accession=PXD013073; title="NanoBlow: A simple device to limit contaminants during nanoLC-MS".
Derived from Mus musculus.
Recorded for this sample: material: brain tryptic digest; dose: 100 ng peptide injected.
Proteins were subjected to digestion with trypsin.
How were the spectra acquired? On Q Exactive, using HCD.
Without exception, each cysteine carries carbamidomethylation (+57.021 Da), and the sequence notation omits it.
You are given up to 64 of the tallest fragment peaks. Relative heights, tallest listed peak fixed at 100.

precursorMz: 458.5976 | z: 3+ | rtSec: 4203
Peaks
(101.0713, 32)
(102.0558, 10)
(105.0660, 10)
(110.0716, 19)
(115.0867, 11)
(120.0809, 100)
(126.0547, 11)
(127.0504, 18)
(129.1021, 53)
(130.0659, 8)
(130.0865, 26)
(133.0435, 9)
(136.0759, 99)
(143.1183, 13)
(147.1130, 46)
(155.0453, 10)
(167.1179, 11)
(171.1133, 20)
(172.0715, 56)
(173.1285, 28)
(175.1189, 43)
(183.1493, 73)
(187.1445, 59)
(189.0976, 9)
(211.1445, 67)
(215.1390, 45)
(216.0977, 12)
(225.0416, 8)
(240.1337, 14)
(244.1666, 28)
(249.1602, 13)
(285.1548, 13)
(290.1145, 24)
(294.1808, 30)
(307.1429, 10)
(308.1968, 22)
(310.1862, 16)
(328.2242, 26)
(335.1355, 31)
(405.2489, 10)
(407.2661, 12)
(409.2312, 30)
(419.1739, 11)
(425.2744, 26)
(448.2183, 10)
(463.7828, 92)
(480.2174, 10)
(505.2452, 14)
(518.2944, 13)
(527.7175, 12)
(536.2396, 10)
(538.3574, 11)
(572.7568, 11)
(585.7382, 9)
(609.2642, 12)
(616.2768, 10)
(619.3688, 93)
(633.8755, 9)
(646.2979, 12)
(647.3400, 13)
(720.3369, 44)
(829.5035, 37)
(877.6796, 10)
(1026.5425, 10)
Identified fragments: {"175.1189": "y1", "409.2312": "y3", "619.3688": "y5", "310.1862": "y5(2+)", "829.5035": "y7", "463.7828": "y8(2+)", "172.0715": "b2", "335.1355": "b3", "448.2183": "b4", "155.0453": "b2-17", "307.1429": "a3", "308.1968": "int. LPP", "405.2489": "int. PPLP", "110.0716": "immonium H", "136.0759": "immonium Y"}
Possible sequences:
1. GNYLPPLPLPHR - 0.99
Modifications: none | Elemental formula: C65H100N18O15 | Monoisotopic mass: 1372.7616 Da | Precursor error: +6.8 ppm | Share of listed intensity explained: 35% | Bonds covered: 7 of 11 | Source protein: Large ribosomal subunit protein bL17m (Mrpl17, Q9D8P4) | Position in protein: 128-139 | Species: Mus musculus | Precursor neutral mass: 1372.771 Da